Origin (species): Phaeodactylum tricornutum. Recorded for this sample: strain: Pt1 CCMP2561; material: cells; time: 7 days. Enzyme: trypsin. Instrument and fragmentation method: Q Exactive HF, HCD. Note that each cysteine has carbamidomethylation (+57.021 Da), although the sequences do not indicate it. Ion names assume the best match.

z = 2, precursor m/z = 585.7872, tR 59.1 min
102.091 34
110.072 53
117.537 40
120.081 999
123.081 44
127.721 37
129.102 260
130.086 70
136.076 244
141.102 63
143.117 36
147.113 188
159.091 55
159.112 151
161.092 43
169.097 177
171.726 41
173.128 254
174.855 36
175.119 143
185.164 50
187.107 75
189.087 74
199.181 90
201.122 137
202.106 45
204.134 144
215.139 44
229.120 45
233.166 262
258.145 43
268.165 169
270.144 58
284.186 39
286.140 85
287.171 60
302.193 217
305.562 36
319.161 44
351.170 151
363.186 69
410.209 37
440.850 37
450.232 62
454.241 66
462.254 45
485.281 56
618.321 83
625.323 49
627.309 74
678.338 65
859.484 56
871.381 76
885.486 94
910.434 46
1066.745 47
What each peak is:
| m/z | ion |
|---|---|
| 147.113 | y1+ +K |
| 204.134 | y2+ +G |
| 351.170 | y3+ +M[Oxidation] |
| 627.309 | y5+ +LY |
| 871.381 | y7+ +ED |
| 187.107 | b2+ +VS |
| 129.102 | y1-H2O+ |
| 130.086 | y1-NH3+ |
| 287.171 | y3-CH4SO+ |
| 450.232 | y4-CH4SO+ |
| 169.097 | b2-H2O+ |
| 159.112 | a2+ |
| 136.076 | imm. Y |
Peptide candidates:
- VSLEDLYM[Oxidation]GK - 0.99
Formula: C51H83N11O18S
Theoretical neutral mass: 1169.5638 Da
Bonds covered: 6 of 9
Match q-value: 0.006
Observed mass: 1169.560 Da
Residues the ladder does not order: V1-S2, E4-D5, L6-Y7